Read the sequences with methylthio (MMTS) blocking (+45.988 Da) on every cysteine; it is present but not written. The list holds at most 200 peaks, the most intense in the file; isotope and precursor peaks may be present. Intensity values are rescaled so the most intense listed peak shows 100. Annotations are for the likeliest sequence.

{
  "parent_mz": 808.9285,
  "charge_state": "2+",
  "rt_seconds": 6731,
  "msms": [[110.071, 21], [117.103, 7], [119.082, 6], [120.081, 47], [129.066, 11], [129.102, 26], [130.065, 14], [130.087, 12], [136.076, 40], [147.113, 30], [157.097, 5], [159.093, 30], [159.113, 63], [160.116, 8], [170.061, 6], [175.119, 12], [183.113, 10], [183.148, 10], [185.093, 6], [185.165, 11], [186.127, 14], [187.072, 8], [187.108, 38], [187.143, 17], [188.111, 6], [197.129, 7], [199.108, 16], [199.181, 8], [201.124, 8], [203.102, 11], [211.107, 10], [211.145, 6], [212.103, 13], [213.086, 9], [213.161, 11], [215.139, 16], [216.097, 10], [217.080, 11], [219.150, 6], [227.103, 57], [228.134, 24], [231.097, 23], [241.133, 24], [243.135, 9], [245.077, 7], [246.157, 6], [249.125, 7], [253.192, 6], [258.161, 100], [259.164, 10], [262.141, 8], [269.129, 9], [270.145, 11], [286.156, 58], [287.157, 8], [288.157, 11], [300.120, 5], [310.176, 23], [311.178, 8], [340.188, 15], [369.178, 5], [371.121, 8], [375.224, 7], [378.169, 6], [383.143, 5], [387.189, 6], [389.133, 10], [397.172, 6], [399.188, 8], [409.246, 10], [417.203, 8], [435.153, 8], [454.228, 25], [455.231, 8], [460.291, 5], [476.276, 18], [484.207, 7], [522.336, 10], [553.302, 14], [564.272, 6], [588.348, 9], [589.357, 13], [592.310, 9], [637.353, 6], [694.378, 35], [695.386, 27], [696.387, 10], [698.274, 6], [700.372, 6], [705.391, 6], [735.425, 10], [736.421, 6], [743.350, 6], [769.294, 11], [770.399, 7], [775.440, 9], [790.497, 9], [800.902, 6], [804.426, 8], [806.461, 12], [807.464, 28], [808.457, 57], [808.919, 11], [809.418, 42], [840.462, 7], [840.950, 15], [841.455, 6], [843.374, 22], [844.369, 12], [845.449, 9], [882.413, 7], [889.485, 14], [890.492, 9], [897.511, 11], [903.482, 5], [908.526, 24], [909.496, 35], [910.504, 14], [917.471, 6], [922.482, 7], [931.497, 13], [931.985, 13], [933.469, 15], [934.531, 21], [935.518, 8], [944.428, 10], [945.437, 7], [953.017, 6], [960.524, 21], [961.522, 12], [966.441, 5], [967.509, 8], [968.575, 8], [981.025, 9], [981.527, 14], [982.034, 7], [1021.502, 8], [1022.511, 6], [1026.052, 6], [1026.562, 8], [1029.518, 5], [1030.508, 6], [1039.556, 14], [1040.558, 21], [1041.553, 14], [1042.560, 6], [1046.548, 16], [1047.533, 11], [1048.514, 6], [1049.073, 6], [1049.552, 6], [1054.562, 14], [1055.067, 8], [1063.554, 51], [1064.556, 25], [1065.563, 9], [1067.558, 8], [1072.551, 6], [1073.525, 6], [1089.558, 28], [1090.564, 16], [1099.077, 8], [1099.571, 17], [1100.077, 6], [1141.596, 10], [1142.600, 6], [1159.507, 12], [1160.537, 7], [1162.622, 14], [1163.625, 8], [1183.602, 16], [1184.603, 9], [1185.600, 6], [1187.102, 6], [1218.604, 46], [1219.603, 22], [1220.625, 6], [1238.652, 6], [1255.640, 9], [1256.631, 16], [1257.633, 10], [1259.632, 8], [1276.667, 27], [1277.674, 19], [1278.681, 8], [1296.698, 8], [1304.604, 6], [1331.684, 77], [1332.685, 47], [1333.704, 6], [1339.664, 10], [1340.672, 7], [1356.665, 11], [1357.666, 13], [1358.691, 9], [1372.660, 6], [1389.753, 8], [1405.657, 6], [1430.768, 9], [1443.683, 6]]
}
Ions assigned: y1+ +K = 147.11 | y2+ +D = 262.14 | y3+ +L = 375.22 | y4+ +T = 476.28 | y5+ +L = 589.36 | y6+ +W = 775.44 | y7+ +N = 889.49 | y8+ +A = 960.52 | y9+ +E = 1089.56 | y10+ +E = 1218.60 | y11+ +I = 1331.68 | y12+ +V = 1430.77 | b2+ +WV = 286.16 | y1-H2O+ = 129.10 | y1-NH3+ = 130.09 | y9-NH3+ = 1072.55 | a2+ = 258.16 | parent++ = 808.92 | W immonium = 159.09 | a2+ M+1 = 259.16 | b2+ M+1 = 287.16 | y7+ M+1 = 890.49 | y8+ M+1 = 961.52 | y9+ M+1 = 1090.56 | y10+ M+1 = 1219.60 | y11+ M+1 = 1332.69
Leading candidate: WVIEEANWLTLDK (high)
PTMs: none; Calculated monoisotopic mass: 1615.8246 Da; Explained intensity: 23%; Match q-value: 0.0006; Species: Rattus norvegicus; Observed mass: 1615.842 Da

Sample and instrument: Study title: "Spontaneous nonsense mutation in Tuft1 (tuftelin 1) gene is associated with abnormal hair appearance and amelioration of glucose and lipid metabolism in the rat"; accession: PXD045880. Organism: Rattus norvegicus. The sample: strain: BXH6 recombinant inbred; material: liver; genotype: wild type. The proteins underwent trypsin digestion. MS/MS on Orbitrap Exploris 480, fragmentation by HCD.